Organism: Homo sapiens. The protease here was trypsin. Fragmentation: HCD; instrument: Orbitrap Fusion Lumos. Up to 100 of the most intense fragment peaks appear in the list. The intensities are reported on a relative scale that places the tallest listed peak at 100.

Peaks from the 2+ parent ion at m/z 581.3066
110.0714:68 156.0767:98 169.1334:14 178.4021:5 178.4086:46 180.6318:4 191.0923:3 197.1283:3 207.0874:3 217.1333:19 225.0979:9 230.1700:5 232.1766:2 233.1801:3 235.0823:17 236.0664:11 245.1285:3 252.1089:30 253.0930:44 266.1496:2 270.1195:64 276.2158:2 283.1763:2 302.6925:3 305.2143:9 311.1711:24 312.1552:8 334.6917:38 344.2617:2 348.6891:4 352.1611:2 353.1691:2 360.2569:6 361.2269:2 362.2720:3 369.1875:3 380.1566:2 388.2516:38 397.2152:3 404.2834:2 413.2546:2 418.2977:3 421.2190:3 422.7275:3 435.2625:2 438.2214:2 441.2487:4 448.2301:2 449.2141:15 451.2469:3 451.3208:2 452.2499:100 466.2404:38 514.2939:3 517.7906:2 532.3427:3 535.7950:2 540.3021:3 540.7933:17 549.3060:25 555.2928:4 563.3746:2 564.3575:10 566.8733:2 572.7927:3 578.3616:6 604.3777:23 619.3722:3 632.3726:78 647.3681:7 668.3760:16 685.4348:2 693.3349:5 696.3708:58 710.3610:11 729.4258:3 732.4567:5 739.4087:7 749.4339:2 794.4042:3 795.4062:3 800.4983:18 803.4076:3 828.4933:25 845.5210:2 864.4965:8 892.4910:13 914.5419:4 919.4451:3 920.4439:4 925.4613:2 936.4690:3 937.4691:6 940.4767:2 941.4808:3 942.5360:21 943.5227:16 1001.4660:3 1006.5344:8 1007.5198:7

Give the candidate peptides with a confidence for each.
[TMTpro]-M[Oxidation]PFPVNH - secure, 99%

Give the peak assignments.
156.0767 y1 | 270.1195 y2 | 369.1875 y3 | 466.2404 y4 | 710.3610 y6 | 452.2499 b1 | 549.3060 b2 | 696.3708 b3 | 892.4910 b5 | 1006.5344 b6 | 252.1089 y2-18 | 253.0930 y2-17 | 352.1611 y3-17 | 448.2301 y4-18 | 449.2141 y4-17 | 693.3349 y6-17 | 632.3726 b3-64 | 729.4258 b4-64 | 828.4933 b5-64 | 942.5360 b6-64 | 668.3760 a3 | 864.4965 a5 | 572.7927 prec-17(2+) | 169.1334 int(PV-28) | 197.1283 int(PV) | 217.1333 int(PF-28) | 245.1285 int(PF) | 311.1711 int(PVN) | 441.2487 int(PFPV) | 555.2928 int(PFPVN) | 110.0714 H immonium | 305.2143 intact tag

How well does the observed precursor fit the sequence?
The error is +1.2 ppm relative to the theoretical m/z of 581.3059.

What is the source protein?
Ubiquitin carboxyl-terminal hydrolase isozyme L1 (UCHL1, P09936), residues 179 to 185.